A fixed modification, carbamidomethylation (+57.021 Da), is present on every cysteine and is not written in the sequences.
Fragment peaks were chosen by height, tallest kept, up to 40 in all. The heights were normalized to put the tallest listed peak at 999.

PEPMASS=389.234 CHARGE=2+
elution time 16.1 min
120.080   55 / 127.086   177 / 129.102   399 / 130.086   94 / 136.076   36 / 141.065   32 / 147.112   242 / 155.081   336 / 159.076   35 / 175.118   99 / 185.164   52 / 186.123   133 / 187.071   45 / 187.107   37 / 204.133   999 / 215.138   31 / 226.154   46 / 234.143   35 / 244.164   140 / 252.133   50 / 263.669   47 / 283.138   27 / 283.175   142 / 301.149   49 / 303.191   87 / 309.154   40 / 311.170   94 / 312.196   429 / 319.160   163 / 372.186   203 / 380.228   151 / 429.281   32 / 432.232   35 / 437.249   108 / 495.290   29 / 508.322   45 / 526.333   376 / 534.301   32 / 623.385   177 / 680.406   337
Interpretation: PGPPGKPK (confidence 0.99)
Modifications: none
Explained intensity: 60%
Bonds covered: 6 of 7
Protein: Titin (Ttn, A2ASS6)
Observed mass: 776.453 Da
Fragment assignments: 312.20 -> y6²⁺, 129.10 -> y1-H2O, 526.33 -> y5, 680.41 -> y7, 155.08 -> b2, 147.11 -> y1, 127.09 -> a2, 623.39 -> y6, 380.23 -> prec-H2O²⁺, 283.18 -> PGK internal, 244.16 -> y2, 186.12 -> GK internal, 130.09 -> y1-NH3, 252.13 -> b3, 263.67 -> y5²⁺, 226.15 -> y2-H2O, 309.15 -> GPPG internal, 429.28 -> y4, 534.30 -> b6

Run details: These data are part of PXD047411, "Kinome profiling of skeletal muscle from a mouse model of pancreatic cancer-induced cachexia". The specimen is from Mus musculus. Experimental condition: strain: C57BL/6J; material: quadriceps muscle; extract: multiplexed kinase inhibitor bead enrichment. Proteins were cut into peptides with trypsin. Fragmentation: HCD; instrument: Q Exactive HF.